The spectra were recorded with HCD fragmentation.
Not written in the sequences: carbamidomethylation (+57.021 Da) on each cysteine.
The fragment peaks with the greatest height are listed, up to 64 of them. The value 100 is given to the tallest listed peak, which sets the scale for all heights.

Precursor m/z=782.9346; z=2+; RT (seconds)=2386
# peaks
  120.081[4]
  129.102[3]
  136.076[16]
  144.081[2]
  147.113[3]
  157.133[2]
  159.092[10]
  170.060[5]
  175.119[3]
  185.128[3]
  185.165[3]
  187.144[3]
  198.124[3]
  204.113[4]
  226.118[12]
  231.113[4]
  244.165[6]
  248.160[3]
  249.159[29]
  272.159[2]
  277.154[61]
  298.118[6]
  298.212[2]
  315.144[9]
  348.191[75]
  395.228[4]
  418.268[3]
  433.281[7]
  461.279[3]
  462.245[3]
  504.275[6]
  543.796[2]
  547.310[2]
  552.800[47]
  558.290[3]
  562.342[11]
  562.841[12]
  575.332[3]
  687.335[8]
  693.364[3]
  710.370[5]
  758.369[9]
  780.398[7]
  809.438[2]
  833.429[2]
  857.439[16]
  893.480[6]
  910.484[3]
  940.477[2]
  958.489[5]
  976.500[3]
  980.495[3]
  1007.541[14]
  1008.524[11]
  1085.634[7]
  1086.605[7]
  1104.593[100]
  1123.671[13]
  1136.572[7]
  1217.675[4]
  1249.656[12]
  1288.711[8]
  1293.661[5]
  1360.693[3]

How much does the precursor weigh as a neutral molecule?
Computed: 1563.855 Da. Method: (m/z − 1.00728) × 2.

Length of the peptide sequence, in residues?
Residues: 14.

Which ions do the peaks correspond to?
  147.11 y1+ +K
  248.16 y2+ +T
  418.27 y4+ +AV
  547.31 y5+ +E
  710.37 y6+ +Y
  809.44 y7+ +V
  910.48 y8+ +T
  1007.54 y9+ +P
  504.28 y9++
  1104.59 y10+ +P
  552.80 y10++
  1217.68 y11+ +L
  1288.71 y12+ +A
  277.15 b2+ +YL
  348.19 b3+ +A
  461.28 b4+ +L
  129.10 y1-H2O+
  543.80 y10-H2O++
  249.16 a2+
  433.28 a4+
  157.13 internal LA-CO
  185.13 internal LA
  272.16 internal AVT
  298.21 internal LAL
  395.23 internal PPTV
  558.29 internal PPTVY
  687.34 internal PPTVYE
  136.08 imm. Y

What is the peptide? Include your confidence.
* YLALPPTVYEAVTK [secure]